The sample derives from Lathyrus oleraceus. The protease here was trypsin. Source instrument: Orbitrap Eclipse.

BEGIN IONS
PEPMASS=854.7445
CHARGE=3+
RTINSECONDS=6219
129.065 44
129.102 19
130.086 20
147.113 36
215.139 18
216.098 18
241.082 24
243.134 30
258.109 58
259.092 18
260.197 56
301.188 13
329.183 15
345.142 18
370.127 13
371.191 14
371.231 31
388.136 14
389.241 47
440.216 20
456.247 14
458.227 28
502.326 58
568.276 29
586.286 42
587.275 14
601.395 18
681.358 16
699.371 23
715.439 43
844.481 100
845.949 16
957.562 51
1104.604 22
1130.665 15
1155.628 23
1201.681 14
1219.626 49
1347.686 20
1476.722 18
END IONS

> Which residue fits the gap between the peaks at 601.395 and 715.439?
Observed 114.044, residue mass 114.043, matched to asparagine (N).

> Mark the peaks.
129.065,b2
129.102,y1-18
130.086,y1-17
147.113,y1
215.139,internal EL-28
216.098,internal SGA
241.082,internal EE-18
243.134,internal EL
258.109,b3
259.092,internal EE
260.197,y2
329.183,internal LSGA
370.127,internal EEE-18
371.191,b4
371.231,y3-18
388.136,internal EEE
389.241,y3
440.216,b5-18
456.247,internal IENV
458.227,b5
502.326,y4
568.276,b7-18
586.286,b7
601.395,y5
681.358,b8-18
699.371,b8
715.439,y6
844.481,y7
957.562,y8
1104.604,y9
1155.628,y10-64
1219.626,y10
1347.686,y11
1476.722,y12

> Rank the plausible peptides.
- GAELSGAIEEEEQDM(ox)IENVLEIK - very high, 99%

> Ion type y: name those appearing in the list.
y1, y2, y3, y4, y5, y6, y7, y8, y9, y10, y11 and y12.

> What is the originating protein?
DUF21 domain-containing protein (KIW84_020221, A0A9D4Y6S5, Pisum sativum), residues 343 to 365.